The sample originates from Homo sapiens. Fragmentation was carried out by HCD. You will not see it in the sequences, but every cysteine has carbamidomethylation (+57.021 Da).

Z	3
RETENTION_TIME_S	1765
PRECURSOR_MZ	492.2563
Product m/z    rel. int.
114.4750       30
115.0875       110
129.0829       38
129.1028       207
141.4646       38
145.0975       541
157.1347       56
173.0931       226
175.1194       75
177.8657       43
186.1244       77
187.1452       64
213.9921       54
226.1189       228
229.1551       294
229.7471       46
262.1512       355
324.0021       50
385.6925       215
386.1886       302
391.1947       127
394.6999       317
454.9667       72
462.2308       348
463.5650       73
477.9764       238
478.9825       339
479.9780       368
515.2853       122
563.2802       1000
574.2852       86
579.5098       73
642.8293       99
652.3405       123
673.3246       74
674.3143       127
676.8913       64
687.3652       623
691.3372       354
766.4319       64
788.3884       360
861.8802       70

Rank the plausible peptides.
* [Carbamyl]-SVKTDLPQTAESR (99%)

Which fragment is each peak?
563.2802 is y5; 687.3652 is b6; 145.0975 is int(TA-CO); 788.3884 is y7; 262.1512 is y2; 691.3372 is y6; 462.2308 is y4; 394.6999 is y7²⁺; 386.1886 is y7-NH3²⁺; 226.1189 is int(PQ); 173.0931 is int(TA); 385.6925 is y7-H2O²⁺; 391.1947 is y3; 674.3143 is y6-NH3; 574.2852 is b5; 175.1194 is y1; 673.3246 is y6-H2O

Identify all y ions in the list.
y1, y2, y3, y4, y5, y6 and y7.

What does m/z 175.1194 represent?
mz=175.1194; ion=y1; description=the last residue (R), charge 1+

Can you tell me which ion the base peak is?
m/z 563.2802 is assigned as y5, that is, the last 5 residues (TAESR), charge 1+.

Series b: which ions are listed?
b5 and b6.